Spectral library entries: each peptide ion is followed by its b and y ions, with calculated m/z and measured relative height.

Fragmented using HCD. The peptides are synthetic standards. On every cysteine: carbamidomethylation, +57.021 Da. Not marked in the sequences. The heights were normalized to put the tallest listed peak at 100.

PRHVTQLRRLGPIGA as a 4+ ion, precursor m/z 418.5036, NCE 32
[147.08,82] y2 | [196.11,13] b3++ |
[245.65,3] b4++ | [254.16,40] b2 |
[296.17,4] b5++ | [330.20,2] b8+++ |
[342.21,2] y7++ | [360.20,2] b6++ |
[382.23,13] b9+++ | [391.22,61] b3 |
[438.93,82] b11+++ | [471.28,97] b12+++ |
[473.28,6] y13+++ | [476.81,3] y9++ |
[490.29,6] b4 | [494.79,3] b8++ |
[508.98,49] b13+++ | [525.32,9] y14+++ |
[527.99,100] b14+++ | [540.84,15] y10++ |
[572.84,3] b9++ | [591.36,85] y11++ |
[640.89,31] y12++ | [706.42,19] b12++ |
[709.42,3] y13++

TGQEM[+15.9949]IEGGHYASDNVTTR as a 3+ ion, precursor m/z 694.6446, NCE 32
[159.08,34] b2 | [175.12,13] y1 |
[276.17,6] y2 | [287.14,28] b3 |
[377.21,20] y3 | [416.18,17] b4 |
[476.28,7] y4 | [528.72,6] b10++ |
[563.21,7] b5 | [582.28,27] y10++ |
[590.33,39] y5 | [610.26,3] b11++ |
[610.79,9] y11++ | [639.30,64] y12++ |
[676.30,5] b6 | [689.29,12] b13++ |
[703.82,69] y13++ | [705.35,16] y6 |
[760.36,63] y14++ | [792.38,69] y7 |
[805.34,4] b7 | [833.88,49] y15++ |
[863.42,100] y8 | [898.40,59] y16++ |
[954.41,11] b18++ | [962.43,7] y17++ |
[990.94,7] y18++ | [1026.49,76] y9 |
[1056.44,3] b10 | [1163.54,9] y10 |
[1220.57,7] y11 | [1277.59,14] y12 |
[1406.63,11] y13

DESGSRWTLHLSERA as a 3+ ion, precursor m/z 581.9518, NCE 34
[245.08,32] b2 | [246.16,8] y2 |
[332.11,2] b3 | [356.69,48] y6++ |
[375.20,4] y3 | [413.23,3] y7++ |
[460.20,2] b8++ | [462.23,55] y4 |
[556.80,3] y9++ | [575.31,85] y5 |
[585.27,14] b10++ | [632.26,4] b6 |
[634.85,1] y10++ | [641.81,3] b11++ |
[678.36,5] y11++ | [706.87,29] y12++ |
[712.37,38] y6 | [750.39,100] y13++ |
[814.91,4] y14++ | [818.34,3] b7 |
[825.46,6] y7 | [919.39,12] b8 |
[926.51,3] y8 | [1032.47,34] b9 |
[1169.53,1] b10

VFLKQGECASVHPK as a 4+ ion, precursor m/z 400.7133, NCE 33
[147.11,23] y1 | [191.12,2] y3++ |
[244.17,100] y2 | [247.14,14] b2 |
[381.22,28] y3 | [399.70,3] y7++ |
[401.73,7] b7++ | [480.29,12] y4 |
[556.76,2] y10++ | [567.32,53] y5 |
[620.81,24] y11++ | [638.36,39] y6 |
[677.35,7] y12++ | [798.39,17] y7 |
[927.44,2] y8 | [984.46,15] y9 |
[1112.52,6] y10

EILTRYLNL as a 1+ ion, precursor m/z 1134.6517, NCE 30
[243.13,25] b2 | [246.14,8] y2 |
[356.22,24] b3 | [457.27,10] b4 |
[613.37,86] b5 | [678.39,15] y5 |
[776.43,23] b6 | [779.44,21] y6 |
[889.51,24] b7 | [892.53,17] y7 |
[1003.56,100] b8 | [1005.61,98] y8

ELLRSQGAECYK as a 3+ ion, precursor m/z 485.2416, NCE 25
[147.11,8] y1 | [243.13,4] b2 |
[300.13,3] y4++ | [310.18,7] y2 |
[335.65,7] y5++ | [364.16,6] y6++ |
[428.19,2] y7++ | [470.21,21] y3 |
[471.70,4] y8++ | [549.75,70] y9++ |
[599.25,52] y4 | [606.30,100] y10++ |
[662.84,10] y11++ | [670.29,18] y5 |
[727.31,85] y6 | [855.37,2] y7 |
[942.40,7] y8

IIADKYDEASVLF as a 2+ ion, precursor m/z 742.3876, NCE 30
[166.09,28] y1 | [227.18,52] b2 |
[279.17,100] y2 | [298.21,6] b3 |
[378.24,1] y3 | [413.24,4] b4 |
[474.74,5] b8++ | [510.26,13] b9++ |
[541.33,6] b5 | [553.77,17] b10++ |
[704.40,8] b6 | [819.42,8] b7 |
[943.44,2] y8 | [948.47,9] b8 |
[1019.50,16] b9 | [1071.54,3] y9 |
[1106.54,44] b10 | [1186.56,1] y10 |
[1205.60,42] b11 | [1257.60,9] y11 |
[1318.69,3] b12

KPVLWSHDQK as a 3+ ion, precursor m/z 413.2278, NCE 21
[147.11,4] y1 | [226.15,2] b2 |
[264.13,4] y4++ | [275.17,26] y2 |
[307.65,3] y5++ | [312.70,1] b5++ |
[325.22,2] b3 | [390.20,5] y3 |
[400.69,1] y6++ | [424.74,2] b7++ |
[438.31,6] b4 | [457.23,5] y7++ |
[482.26,66] b8++ | [506.76,8] y8++ |
[527.26,7] y4 | [546.29,10] b9++ |
[555.29,100] y9++ | [614.29,9] y5 |
[624.39,3] b5 | [711.42,2] b6 |
[800.37,8] y6 | [913.45,11] y7 |
[1012.52,2] y8

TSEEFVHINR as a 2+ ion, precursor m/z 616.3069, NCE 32
[175.12,25] y1 | [189.09,24] b2 |
[289.16,24] y2 | [318.13,10] b3 |
[319.69,4] y5++ | [393.22,10] y6++ |
[402.25,35] y3 | [447.17,18] b4 |
[457.75,10] y7++ | [522.27,17] y8++ |
[539.30,100] y4 | [565.78,19] y9++ |
[638.37,54] y5 | [785.44,60] y6 |
[830.37,5] b7 | [914.48,41] y7 |
[943.45,3] b8 | [1043.53,36] y8 |
[1130.56,3] y9

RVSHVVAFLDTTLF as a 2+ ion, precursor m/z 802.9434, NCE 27
[166.09,5] y1 | [279.17,27] y2 |
[375.22,20] b7++ | [380.22,5] y3 |
[448.76,43] b8++ | [480.27,8] b4 |
[481.27,8] y4 | [505.30,35] b9++ |
[562.81,100] b10++ | [579.34,22] b5 |
[613.34,58] b11++ | [663.86,43] b12++ |
[678.40,52] b6 | [709.38,2] y6 |
[720.40,18] b13++ | [749.44,38] b7 |
[896.51,38] b8 | [927.48,2] y8 |
[1009.59,30] b9 | [1124.62,27] b10 |
[1125.62,10] y10 | [1225.67,15] b11 |
[1326.72,20] b12 | [1439.80,2] b13

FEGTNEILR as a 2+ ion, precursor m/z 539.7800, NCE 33
[175.12,12] y1 | [277.12,19] b2 |
[288.20,7] y2 | [334.14,3] b3 |
[401.29,8] y3 | [530.33,5] y4 |
[644.37,13] y5 | [745.42,9] y6 |
[802.44,100] y7 | [931.48,24] y8

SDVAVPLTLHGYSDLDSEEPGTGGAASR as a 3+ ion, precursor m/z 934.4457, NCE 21
[203.07,2] b2 | [262.15,1] y2 |
[302.13,14] b3 | [373.17,43] b4 |
[387.20,24] y9++ | [451.72,2] y10++ |
[461.25,2] y5 | [472.24,45] b5 |
[518.27,5] y6 | [559.76,1] y12++ |
[619.32,1] y7 | [676.34,2] y8 |
[773.39,49] y9 | [885.93,1] b17++ |
[902.43,10] y10 | [950.45,4] b18++ |
[953.41,1] y19++ | [1009.96,1] y20++ |
[1014.97,13] b19++ | [1031.48,2] y11 |
[1060.48,2] y21++ | [1117.02,1] y22++ |
[1118.51,4] y12 | [1142.53,1] b22++ |
[1165.55,100] y23++ | [1215.08,9] y24++ |
[1233.53,3] y13 | [1250.60,9] y25++ |
[1253.65,1] b12

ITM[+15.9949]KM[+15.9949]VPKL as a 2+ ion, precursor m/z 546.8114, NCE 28
[132.10,2] y1 | [215.14,21] b2 |
[260.20,13] y2 | [357.25,42] y3 |
[417.22,3] b7++ | [439.75,22] y7++ |
[456.32,5] y4 | [481.26,32] b8++ |
[490.27,100] b4 | [603.35,8] y5 |
[637.30,6] b5 | [731.45,18] y6 |
[736.37,48] b6 | [833.43,6] b7 |
[878.48,26] y7 | [979.53,15] y8